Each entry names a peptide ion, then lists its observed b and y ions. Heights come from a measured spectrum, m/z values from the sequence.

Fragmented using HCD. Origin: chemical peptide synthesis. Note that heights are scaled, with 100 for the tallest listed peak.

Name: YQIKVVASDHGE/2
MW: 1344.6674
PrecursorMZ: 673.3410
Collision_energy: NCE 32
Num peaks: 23
148.060 4 y1
205.082 2 y2
292.129 100 b2
342.141 25 y3
405.213 15 b3
457.168 6 y4
471.238 10 y9++
527.780 7 y10++
533.308 4 b4
544.200 14 y5
571.304 10 b10++
591.809 5 y11++
599.814 10 b11++
615.237 26 y6
632.377 15 b5
714.305 36 y7
731.445 7 b6
802.482 3 b7
813.374 38 y8
889.514 1 b8
941.469 35 y9
1004.541 13 b9
1054.553 29 y10

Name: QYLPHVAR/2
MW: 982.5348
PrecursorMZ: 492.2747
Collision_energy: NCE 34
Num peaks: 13
175.119 15 y1
241.645 14 y4++
246.156 8 y2
290.172 31 y5++
292.129 12 b2
345.224 15 y3
346.714 2 y6++
405.213 9 b3
405.219 9 b7++
482.283 16 y4
579.336 100 y5
692.420 25 y6
855.484 5 y7

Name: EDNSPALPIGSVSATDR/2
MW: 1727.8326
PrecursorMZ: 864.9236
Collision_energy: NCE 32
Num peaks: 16
175.119 7 y1
359.120 2 b3
446.152 3 b4
462.231 2 y4
501.764 3 y10++
549.263 3 y5
614.242 3 b6
727.326 2 b7
735.363 2 y7
792.385 9 y8
905.469 2 y9
1002.521 100 y10
1115.605 8 y11
1186.643 4 y12
1283.695 20 y13
1370.727 3 y14

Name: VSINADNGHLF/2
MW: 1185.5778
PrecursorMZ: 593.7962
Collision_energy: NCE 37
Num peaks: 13
166.086 62 y1
187.108 100 b2
279.170 20 y2
294.150 10 y5++
416.229 51 y3
473.251 28 y4
485.272 4 b5
587.294 36 y5
702.321 37 y6
773.358 45 y7
887.401 77 y8
1000.485 13 y9
1087.517 14 y10

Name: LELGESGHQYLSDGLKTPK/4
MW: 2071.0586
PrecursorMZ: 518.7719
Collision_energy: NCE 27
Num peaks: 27
147.113 1 y1
215.143 45 y6+++
243.134 40 b2
244.166 4 y2
322.211 10 y6++
345.213 3 y3
356.218 3 b3
379.724 1 y7++
423.240 3 y8++
473.308 2 y4
481.925 1 y13+++
510.935 8 y14+++
553.949 4 y15+++
572.957 46 y16+++
610.651 100 y17+++
625.343 2 y11++
643.414 4 y6
653.665 7 y18+++
693.872 3 y12++
722.383 6 y13++
758.441 4 y7
765.899 14 y14++
830.420 7 y15++
845.473 10 y8
858.931 39 y16++
958.557 3 y9
1121.620 1 y10

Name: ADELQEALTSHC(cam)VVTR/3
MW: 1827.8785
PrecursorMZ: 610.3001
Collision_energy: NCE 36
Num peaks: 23
175.119 20 y1
187.071 96 b2
276.167 16 y2
316.114 73 b3
375.235 19 y3
386.200 29 y6++
429.198 9 b4
429.716 25 y7++
474.303 22 y4
480.240 36 y8++
536.782 30 y9++
572.301 43 y10++
634.334 59 y5
636.822 31 y11++
700.851 10 y12++
757.393 10 y13++
771.393 52 y6
821.914 2 y14++
858.425 81 y7
959.473 100 y8
1072.557 35 y9
1143.594 34 y10
1272.636 16 y11

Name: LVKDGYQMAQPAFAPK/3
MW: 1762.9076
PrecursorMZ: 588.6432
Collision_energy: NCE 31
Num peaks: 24
147.113 7 y1
213.160 10 b2
244.166 32 y2
315.203 13 y3
315.684 16 y6++
341.255 1 b3
379.713 1 y7++
402.716 9 b7++
456.282 2 b4
462.271 9 y4
468.236 3 b8++
513.303 2 b5
533.308 7 y5
630.361 100 y6
676.366 7 b6
758.420 13 y7
776.385 10 y14++
804.425 28 b7
825.919 1 y15++
829.457 18 y8
935.466 7 b8
960.497 9 y9
1006.503 6 b9
1134.561 2 b10

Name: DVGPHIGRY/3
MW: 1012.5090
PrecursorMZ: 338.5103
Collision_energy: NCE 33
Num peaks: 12
182.081 6 y1
215.103 4 b2
323.177 56 y5++
338.182 100 y2
371.703 11 y6++
395.204 70 y3
400.214 14 y7++
449.748 2 y8++
508.288 99 y4
645.347 61 y5
742.399 2 y6
799.421 2 y7

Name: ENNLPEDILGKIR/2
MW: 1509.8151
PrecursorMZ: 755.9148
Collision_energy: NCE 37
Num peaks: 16
175.119 12 y1
244.093 30 b2
288.203 4 y2
358.136 23 b3
407.761 1 y7++
416.298 2 y3
471.220 3 b4
473.319 8 y4
520.809 7 y9++
586.404 8 y5
699.488 21 y6
814.515 12 y7
943.557 7 y8
1040.610 100 y9
1153.694 3 y10
1267.737 3 y11

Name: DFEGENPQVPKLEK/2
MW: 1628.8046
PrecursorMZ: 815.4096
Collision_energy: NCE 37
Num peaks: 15
147.113 13 y1
263.103 35 b2
276.155 10 y2
389.239 24 y3
392.145 9 b3
449.167 5 b4
469.787 6 y8++
517.334 6 y4
578.209 2 b5
614.387 100 y5
713.456 14 y6
841.514 3 y7
938.567 28 y8
1052.610 7 y9
1238.674 4 y11

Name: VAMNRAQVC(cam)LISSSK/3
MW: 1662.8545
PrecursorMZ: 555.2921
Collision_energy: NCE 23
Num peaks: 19
147.113 9 y1
171.113 18 b2
322.171 1 b6++
386.200 6 b7++
397.707 7 y7++
408.209 5 y4
435.734 4 b8++
521.293 9 y5
546.790 11 y10++
572.292 3 b10++
572.297 3 b5
624.840 2 y11++
634.377 8 y6
681.862 20 y12++
747.382 100 y13++
771.393 8 b7
782.900 56 y14++
794.408 10 y7
893.476 6 y8

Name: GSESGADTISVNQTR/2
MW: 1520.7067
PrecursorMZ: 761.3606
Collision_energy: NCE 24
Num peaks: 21
145.061 7 b2
175.119 6 y1
274.103 10 b3
276.167 7 y2
361.135 11 b4
404.225 5 y3
418.157 5 b5
489.194 13 b6
518.268 35 y4
604.221 13 b7
617.337 17 y5
624.813 7 y12++
689.334 11 y13++
704.369 100 y6
817.453 32 y7
818.353 9 b9
918.500 28 y8
1033.527 45 y9
1104.564 14 y10
1161.586 23 y11
1248.618 13 y12